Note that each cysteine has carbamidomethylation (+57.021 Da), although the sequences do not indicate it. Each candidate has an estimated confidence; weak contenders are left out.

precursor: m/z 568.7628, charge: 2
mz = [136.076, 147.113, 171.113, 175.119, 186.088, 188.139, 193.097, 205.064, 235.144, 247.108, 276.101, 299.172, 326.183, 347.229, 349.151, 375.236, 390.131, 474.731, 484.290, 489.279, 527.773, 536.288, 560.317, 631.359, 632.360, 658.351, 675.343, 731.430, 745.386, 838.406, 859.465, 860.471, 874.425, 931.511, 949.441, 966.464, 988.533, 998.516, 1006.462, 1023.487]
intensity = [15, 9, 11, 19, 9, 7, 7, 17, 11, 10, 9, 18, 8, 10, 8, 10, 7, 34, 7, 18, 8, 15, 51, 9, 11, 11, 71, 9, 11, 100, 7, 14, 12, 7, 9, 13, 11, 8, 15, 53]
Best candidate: QENRPAGMAY (60%)
Measured neutral mass: 1135.511 Da
Peak labels: [(136.076, "immonium Y")]

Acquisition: In terms of species, the sample is from Moorella thermoacetica ATCC 39073. Recorded for this sample: strain: ATCC 39073. The peptides result from digestion with trypsin. Acquired on Orbitrap Fusion Lumos with HCD.